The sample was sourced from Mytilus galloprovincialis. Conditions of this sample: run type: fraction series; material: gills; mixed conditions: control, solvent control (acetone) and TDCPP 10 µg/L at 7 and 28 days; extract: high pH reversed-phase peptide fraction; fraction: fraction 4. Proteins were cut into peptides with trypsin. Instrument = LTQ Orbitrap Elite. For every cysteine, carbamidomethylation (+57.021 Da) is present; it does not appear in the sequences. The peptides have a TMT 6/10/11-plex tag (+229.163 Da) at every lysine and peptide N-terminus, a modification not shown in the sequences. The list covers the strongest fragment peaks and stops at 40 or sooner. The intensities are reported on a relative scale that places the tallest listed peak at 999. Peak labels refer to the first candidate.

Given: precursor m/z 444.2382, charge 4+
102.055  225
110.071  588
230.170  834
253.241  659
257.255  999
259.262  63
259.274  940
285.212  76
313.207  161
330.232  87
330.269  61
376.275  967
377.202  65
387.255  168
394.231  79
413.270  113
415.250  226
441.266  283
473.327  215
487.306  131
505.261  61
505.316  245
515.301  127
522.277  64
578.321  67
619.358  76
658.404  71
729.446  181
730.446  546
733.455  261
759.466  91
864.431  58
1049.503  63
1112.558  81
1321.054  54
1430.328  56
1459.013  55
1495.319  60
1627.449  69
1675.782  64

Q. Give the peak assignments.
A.
102.06  imm. E
110.07  imm. H
230.17  cleaved tag
376.28  y1
377.20  b1
441.27  b2-CH4SO
487.31  y2-H2O
505.26  b2
505.32  y2
522.28  internal HLRD
578.32  b3-CH4SO
619.36  y3

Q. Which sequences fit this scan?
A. M(+15.99)QHLRDENEK
Estimated confidence: 0.99

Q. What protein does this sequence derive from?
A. Tropomyosin (MGAL_10B038529, A0A8B6F9E9), residues 17 to 26.

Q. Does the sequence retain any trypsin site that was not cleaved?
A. 1: after R5.